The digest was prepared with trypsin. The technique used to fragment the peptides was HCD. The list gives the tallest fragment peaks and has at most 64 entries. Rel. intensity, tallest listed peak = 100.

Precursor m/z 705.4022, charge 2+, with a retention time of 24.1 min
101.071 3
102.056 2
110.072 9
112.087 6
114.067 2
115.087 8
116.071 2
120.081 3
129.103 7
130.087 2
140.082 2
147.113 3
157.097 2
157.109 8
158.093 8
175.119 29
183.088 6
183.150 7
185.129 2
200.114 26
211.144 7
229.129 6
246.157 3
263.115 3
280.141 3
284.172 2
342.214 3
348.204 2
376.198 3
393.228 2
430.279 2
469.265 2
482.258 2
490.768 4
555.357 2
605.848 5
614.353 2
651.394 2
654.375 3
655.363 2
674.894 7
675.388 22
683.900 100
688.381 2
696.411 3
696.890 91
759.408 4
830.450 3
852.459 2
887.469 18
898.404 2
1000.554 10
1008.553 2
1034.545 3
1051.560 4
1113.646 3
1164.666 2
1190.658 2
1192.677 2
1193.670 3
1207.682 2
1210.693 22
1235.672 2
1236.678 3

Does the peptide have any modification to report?
Yes, namely carbamylation on the N-terminus.

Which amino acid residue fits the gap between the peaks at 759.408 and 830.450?
Gap: 71.042 | Match: alanine (A) | Residue mass: 71.037

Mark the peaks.
imm(Q) 101.071 | imm(R-NH3) 112.087 | y(1)-H2O 157.109 | y(1)-NH3 158.093 | y(1) 175.119 | int PL-CO 183.150 | int AL 185.129 | b(1) 200.114 | int PL 211.144 | y(2)-NH3 229.129 | y(2) 246.157 | b(2)-NH3 280.141 | y(3)-NH3 342.214 | b(3)-NH3 393.228 | y(4) 430.279 | b(9)-NH3²⁺ 482.258 | b(9)²⁺ 490.768 | y(12)²⁺ 605.848 | b(6) 651.394 | prec-NH3²⁺ 696.890 | y(7) 759.408 | y(8) 830.450 | b(8) 852.459 | y(9) 887.469 | y(10) 1000.554 | b(10)-NH3 1034.545 | b(10) 1051.560 | y(11) 1113.646 | y(12)-H2O 1192.677 | y(12)-NH3 1193.670 | y(12) 1210.693

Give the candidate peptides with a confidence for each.
[Carbamyl]-RPLLGASNQALAR
Match confidence: 0.99
Alternatives: none close